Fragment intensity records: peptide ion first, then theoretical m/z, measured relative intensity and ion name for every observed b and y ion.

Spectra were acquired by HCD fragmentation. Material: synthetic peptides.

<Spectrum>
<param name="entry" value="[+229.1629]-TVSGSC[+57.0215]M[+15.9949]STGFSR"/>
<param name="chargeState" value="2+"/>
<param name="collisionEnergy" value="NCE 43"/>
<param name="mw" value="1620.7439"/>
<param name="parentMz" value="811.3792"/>
<mz>175.119 262.151 331.218 409.219 430.286 466.241 517.318 567.289 574.340 654.321 661.372 821.402</mz>
<intensity>71 12 100 7 42 36 34 29 27 19 45 26</intensity>
<assignment>"y1" "y2" "b1" "y3" "b2" "y4" "b3" "y5" "b4" "y6" "b5" "b6"</assignment>
</Spectrum>

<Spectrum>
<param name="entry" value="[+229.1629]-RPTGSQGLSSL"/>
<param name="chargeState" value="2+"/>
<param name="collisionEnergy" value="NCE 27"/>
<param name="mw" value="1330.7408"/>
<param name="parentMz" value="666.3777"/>
<mz>132.102 219.134 306.166 364.716 386.271 428.746 457.256 476.271 513.798 557.314 584.372 600.830 728.425 856.484 913.505 946.484 1026.589 1113.621</mz>
<intensity>8 31 19 2 28 11 19 3 63 99 2 100 3 6 6 10 12 11</intensity>
<assignment>"y1" "y2" "y3" "b5^2+" "b1" "b6^2+" "b7^2+" "y5" "b8^2+" "b9^2+" "b3" "b10^2+" "b5" "b6" "b7" "y10" "b8" "b9"</assignment>
</Spectrum>

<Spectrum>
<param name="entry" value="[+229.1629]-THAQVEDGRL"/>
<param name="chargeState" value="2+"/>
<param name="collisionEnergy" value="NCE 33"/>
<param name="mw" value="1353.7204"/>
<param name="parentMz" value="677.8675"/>
<mz>331.218 345.224 383.724 448.245 460.251 468.277 505.759 512.762 534.270 539.314 589.294 612.320 667.372 688.362 766.441 816.421 887.458 895.484 1010.510 1024.517 1067.532</mz>
<intensity>20 100 3 4 14 14 5 7 1 11 4 21 11 5 9 6 9 9 50 14 2</intensity>
<assignment>"b1" "y3" "b5^2+" "b6^2+" "y4" "b2" "b7^2+" "y9^2+" "b8^2+" "b3" "y5" "b9^2+" "b4" "y6" "b5" "y7" "y8" "b6" "b7" "y9" "b8"</assignment>
</Spectrum>

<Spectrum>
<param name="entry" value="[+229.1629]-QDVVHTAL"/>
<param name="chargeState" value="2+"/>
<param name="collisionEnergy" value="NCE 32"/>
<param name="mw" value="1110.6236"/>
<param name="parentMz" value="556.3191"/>
<mz>132.102 203.139 304.187 358.229 404.729 441.246 455.253 473.256 490.772 572.324 671.393 808.451</mz>
<intensity>2 4 5 2 100 28 87 19 31 24 61 8</intensity>
<assignment>"y1" "y2" "y3" "b1" "b5^2+" "y4" "b6^2+" "b2" "b7^2+" "b3" "b4" "b5"</assignment>
</Spectrum>

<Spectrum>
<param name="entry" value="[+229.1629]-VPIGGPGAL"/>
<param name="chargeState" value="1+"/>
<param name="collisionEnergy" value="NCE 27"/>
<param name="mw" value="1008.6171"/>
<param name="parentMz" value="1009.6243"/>
<mz>329.239 357.213 414.235 426.291 471.256 539.375 584.340 596.397 653.418 681.393 750.471 807.493 878.530</mz>
<intensity>37 11 4 3 9 20 2 12 23 100 1 3 16</intensity>
<assignment>"b1" "y4" "y5" "b2" "y6" "b3" "y7" "b4" "b5" "y8" "b6" "b7" "b8"</assignment>
</Spectrum>

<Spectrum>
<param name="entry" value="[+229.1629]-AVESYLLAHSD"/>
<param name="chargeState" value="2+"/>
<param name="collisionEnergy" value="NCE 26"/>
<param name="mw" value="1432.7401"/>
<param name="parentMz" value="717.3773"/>
<mz>221.077 301.207 358.136 400.276 429.173 529.318 542.257 607.343 616.350 650.859 655.341 779.414 892.498 905.436 1005.582 1076.619</mz>
<intensity>2 3 46 3 17 5 8 42 6 36 3 21 43 1 48 100</intensity>
<assignment>"y2" "b1" "y3" "b2" "y4" "b3" "y5" "b9^2+" "b4" "b10^2+" "y6" "b5" "b6" "y8" "b7" "b8"</assignment>
</Spectrum>

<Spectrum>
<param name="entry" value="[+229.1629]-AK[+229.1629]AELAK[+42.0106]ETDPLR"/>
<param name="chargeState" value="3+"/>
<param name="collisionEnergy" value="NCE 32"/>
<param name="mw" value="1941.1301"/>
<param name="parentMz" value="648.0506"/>
<mz>175.119 301.207 329.736 365.255 385.256 429.776 486.318 521.837 601.330 606.889 671.411 721.935 730.373 779.448 821.472 858.545 900.479 1042.666 1084.600</mz>
<intensity>40 2 2 2 100 16 9 8 4 13 14 4 3 59 1 2 4 2 1</intensity>
<assignment>"y1" "b1" "b2^2+" "b3^2+" "y3" "b4^2+" "b5^2+" "b6^2+" "y5" "b7^2+" "b8^2+" "b9^2+" "y6" "b10^2+" "y12^2+" "b4" "y7" "b6" "y9"</assignment>
</Spectrum>

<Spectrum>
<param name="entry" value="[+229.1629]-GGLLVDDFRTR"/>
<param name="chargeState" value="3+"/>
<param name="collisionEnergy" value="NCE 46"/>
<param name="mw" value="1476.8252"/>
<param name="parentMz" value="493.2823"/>
<mz>175.119 216.638 276.167 287.192 290.172 344.213 347.685 432.268 454.733 457.297 511.275 570.381 579.336 669.450 694.363 784.477 899.504</mz>
<intensity>35 4 29 10 78 71 10 1 1 100 2 29 6 2 3 5 4</intensity>
<assignment>"y1" "y3^2+" "y2" "b1" "y4^2+" "b2" "y5^2+" "y3" "y7^2+" "b3" "y8^2+" "b4" "y4" "b5" "y5" "b6" "b7"</assignment>
</Spectrum>

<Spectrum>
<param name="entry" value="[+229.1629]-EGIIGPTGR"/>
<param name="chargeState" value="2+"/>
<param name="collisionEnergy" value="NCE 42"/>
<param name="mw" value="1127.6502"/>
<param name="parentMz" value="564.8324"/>
<mz>175.119 232.140 333.188 359.213 416.234 430.241 487.262 529.318 600.346 642.402 699.424 713.430 770.452 897.524</mz>
<intensity>46 8 2 29 54 12 34 100 21 43 69 6 49 5</intensity>
<assignment>"y1" "y2" "y3" "b1" "b2" "y4" "y5" "b3" "y6" "b4" "b5" "y7" "y8" "b7"</assignment>
</Spectrum>

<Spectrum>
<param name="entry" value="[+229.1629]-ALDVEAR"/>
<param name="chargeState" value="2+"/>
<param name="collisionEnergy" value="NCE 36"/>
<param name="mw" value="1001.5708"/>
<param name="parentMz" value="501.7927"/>
<mz>175.119 246.156 301.207 375.199 414.291 474.267 529.318 589.294 628.387 702.378 757.429 828.466</mz>
<intensity>37 100 17 3 9 53 91 5 36 9 60 11</intensity>
<assignment>"y1" "y2" "b1" "y3" "b2" "y4" "b3" "y5" "b4" "y6" "b5" "b6"</assignment>
</Spectrum>

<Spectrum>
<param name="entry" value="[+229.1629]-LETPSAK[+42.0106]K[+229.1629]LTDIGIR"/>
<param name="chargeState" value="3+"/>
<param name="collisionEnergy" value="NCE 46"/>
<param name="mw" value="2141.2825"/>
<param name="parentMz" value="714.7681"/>
<mz>175.119 288.203 343.254 345.224 458.309 472.297 573.336 670.397 674.383 678.419 757.429 785.484 787.467 828.466 842.998</mz>
<intensity>46 3 29 9 100 42 27 1 4 6 6 3 6 6 6</intensity>
<assignment>"y1" "y2" "b1" "y3" "y4" "b2" "y5" "b4" "y6" "b8^2+" "b5" "b10^2+" "y7" "b6" "b11^2+"</assignment>
</Spectrum>

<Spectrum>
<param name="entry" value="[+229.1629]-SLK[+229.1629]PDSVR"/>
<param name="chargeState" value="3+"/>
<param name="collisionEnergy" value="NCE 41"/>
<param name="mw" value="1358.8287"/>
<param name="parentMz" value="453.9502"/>
<mz>175.119 274.187 317.202 361.219 394.276 430.286 465.782 500.316 522.324 543.832 573.299</mz>
<intensity>80 4 16 73 50 7 5 100 5 18 20</intensity>
<assignment>"y1" "y2" "b1" "y3" "b3^2+" "b2" "y6^2+" "b5^2+" "y7^2+" "b6^2+" "y5"</assignment>
</Spectrum>

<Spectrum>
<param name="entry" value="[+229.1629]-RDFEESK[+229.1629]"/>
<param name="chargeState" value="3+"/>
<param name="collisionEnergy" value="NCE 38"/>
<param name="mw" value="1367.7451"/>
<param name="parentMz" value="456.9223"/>
<mz>193.639 232.158 251.153 324.687 376.276 386.271 389.208 453.730 463.308 497.246 501.298 592.350 721.393 868.461 906.452</mz>
<intensity>9 5 72 7 60 9 31 27 100 9 8 55 12 15 8</intensity>
<assignment>"b1^2+" "y2^2+" "b2^2+" "b3^2+" "y1" "b1" "b4^2+" "b5^2+" "y2" "b6^2+" "b2" "y3" "y4" "y5" "b5"</assignment>
</Spectrum>